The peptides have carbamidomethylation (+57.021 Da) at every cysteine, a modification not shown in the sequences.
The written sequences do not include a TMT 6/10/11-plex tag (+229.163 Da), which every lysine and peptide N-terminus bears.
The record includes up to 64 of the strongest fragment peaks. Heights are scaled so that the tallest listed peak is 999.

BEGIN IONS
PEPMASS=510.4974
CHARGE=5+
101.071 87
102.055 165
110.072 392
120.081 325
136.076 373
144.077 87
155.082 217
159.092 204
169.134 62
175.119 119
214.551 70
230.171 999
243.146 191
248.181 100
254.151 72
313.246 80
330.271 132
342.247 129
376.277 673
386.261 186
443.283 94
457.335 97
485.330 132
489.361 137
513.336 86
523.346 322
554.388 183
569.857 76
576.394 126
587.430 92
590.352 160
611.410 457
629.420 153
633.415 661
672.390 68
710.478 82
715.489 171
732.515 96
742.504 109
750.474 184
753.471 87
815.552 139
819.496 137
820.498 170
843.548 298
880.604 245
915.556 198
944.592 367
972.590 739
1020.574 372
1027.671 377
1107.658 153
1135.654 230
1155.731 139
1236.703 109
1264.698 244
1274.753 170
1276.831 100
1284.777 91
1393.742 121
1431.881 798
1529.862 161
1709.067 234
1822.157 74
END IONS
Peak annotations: 376.277 is y1 | 523.346 is y2 | 880.604 is y3 | 1027.671 is y4 | 1155.731 is y5 | 1284.777 is y6 | 587.430 is b1 | 715.489 is b2 | 843.548 is b3 | 972.590 is b4 | 1135.654 is b5 | 1264.698 is b6 | 1393.742 is b7 | 569.857 is y5-NH3²⁺ | 815.552 is a3 | 944.592 is a4 | 1107.658 is a5 | 1236.703 is a6 | 101.071 is immonium Q | 102.055 is immonium E | 120.081 is immonium F | 136.076 is immonium Y | 230.171 is tag ion
Peptide matches:
#1 KQQEYEEQFKFK (very high)
Elemental formula: C107[13C]16H190N22[15N]4O31
Calculated monoisotopic mass: 2547.4508 Da
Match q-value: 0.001
Order taken from the database: none

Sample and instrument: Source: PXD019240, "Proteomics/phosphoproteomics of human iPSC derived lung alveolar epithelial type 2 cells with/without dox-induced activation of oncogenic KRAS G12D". Derived from Homo sapiens. The sample: strain: iPSC line with NKX2-1 GFP and SFTPC tdTomato reporters; material: iPSC-derived alveolar epithelial type 2 cells; genotype: doxycycline-inducible KRAS G12D in AAVS1; extract: whole proteome; tmt mix: doxycycline vs vehicle. The protein sample was treated with trypsin for digestion. Spectrometer: Q Exactive HF-X. Multiply charged fragments may be listed at their singly charged m/z, since the data were charge-deconvoluted.